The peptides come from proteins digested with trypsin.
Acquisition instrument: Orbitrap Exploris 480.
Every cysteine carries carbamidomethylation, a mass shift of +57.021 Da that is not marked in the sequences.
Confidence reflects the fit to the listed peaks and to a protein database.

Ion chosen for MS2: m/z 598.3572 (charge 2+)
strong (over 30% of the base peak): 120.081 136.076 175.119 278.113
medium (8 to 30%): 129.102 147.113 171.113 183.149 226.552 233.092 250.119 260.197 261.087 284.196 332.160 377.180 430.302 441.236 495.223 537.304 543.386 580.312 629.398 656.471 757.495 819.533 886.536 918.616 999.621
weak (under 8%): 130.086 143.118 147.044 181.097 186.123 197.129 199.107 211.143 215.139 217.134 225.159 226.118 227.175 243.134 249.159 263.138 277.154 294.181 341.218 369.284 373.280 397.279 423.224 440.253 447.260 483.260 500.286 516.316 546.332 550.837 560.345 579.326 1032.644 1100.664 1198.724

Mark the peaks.
147.11: y1 +K
260.20: y2 +L
373.28: y3 +L
430.30: y4 +G
543.39: y5 +I
656.47: y6 +I
819.53: y7 +Y
1032.64: y9 +NV
278.11: b2 +YN
377.18: b3 +V
129.10: y1-H2O
130.09: y1-NH3
261.09: b2-NH3
250.12: a2
143.12: IG-CO internal
171.11: IG internal
227.18: II internal
249.16: YI-CO internal
263.14: VY internal
277.15: YI internal
284.20: IIG internal
397.28: IIGL internal
447.26: YIIG internal
136.08: immonium Y

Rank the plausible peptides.
* YNVYIIGLLK [99%]

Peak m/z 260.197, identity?
The annotation at m/z 260.197 is y2, which stands for the last 2 residues (LK), charge 1+.

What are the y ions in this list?
y1, y2, y3, y4, y5, y6, y7 and y9.

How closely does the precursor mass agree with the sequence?
Theoretical m/z = 598.3579, thus error = -1.2 ppm.

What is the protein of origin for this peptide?
K+ transport system, NAD-binding component (Ferpe_0050, H9U9L9), residues 304 to 313.